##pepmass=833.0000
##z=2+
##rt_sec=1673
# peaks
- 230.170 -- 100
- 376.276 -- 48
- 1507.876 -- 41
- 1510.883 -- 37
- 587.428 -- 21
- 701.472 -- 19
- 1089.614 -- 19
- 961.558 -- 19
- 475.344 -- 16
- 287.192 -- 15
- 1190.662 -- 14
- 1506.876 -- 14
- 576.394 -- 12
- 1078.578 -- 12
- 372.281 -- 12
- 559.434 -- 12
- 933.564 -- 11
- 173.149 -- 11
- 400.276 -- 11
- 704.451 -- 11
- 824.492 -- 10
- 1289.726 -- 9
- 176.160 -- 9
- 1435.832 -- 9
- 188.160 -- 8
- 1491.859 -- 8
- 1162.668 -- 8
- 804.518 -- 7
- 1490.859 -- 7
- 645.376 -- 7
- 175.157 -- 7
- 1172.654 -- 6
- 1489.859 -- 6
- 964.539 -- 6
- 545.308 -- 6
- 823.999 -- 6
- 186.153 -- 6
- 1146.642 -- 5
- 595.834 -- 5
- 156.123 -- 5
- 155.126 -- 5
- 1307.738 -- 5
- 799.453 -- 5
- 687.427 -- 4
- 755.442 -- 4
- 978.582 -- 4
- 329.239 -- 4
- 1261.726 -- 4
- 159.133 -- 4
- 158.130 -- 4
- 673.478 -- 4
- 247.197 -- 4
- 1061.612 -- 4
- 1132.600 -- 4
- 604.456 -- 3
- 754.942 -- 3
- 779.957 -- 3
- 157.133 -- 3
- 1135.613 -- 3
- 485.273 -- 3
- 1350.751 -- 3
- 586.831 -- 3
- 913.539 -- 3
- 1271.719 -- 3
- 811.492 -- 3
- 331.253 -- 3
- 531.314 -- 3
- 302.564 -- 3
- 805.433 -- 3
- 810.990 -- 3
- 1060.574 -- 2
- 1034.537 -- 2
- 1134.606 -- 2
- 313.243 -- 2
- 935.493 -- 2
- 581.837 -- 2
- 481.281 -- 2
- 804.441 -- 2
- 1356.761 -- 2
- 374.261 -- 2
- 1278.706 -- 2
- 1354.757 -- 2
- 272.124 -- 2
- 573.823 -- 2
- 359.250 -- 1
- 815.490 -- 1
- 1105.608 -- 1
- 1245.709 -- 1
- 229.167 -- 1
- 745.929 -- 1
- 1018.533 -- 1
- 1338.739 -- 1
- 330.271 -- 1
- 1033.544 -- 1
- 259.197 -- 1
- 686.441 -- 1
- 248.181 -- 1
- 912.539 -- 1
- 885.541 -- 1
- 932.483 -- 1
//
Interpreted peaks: y1 +K[TMT6plex] 376.276 | y2 +V 475.344 | y3 +T 576.394 | y4 +Q 704.451 | y6 +ME 964.539 | y7 +N 1078.578 | b1 +[TMT6plex]-K[TMT6plex] 587.428 | b2 +N 701.472 | b4 +ME 961.558 | b4++ 481.281 | b5 +Q 1089.614 | b5++ 545.308 | b6 +T 1190.662 | b6++ 595.834 | b7 +V 1289.726 | y1-NH3 359.250 | y4-H2O 686.441 | y4-NH3 687.427 | y7-H2O 1060.574 | b3-NH3 815.490 | b6-H2O 1172.654 | b6-H2O++ 586.831 | b7-H2O 1271.719 | a1 559.434 | a2 673.478 | a3 804.518 | a4 933.564 | a5 1061.612 | a6 1162.668 | precursor-H2O++ 823.999 | precursor-NH3++ 824.492 | intact tag 230.170
Proposed peptide: [TMT6plex]-K[TMT6plex]NMEQTVK[TMT6plex] (prob. 0.90)
Share of listed intensity explained: 54%
Backbone bonds with an ion: 6 of 7
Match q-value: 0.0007
Precursor neutral mass: 1663.985 Da

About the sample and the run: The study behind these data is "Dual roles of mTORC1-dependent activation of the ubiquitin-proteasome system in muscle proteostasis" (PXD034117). The sample was obtained from Mus musculus. The sample: material: skeletal muscle. Proteolytic enzyme: trypsin. Acquisition instrument: Q Exactive HF.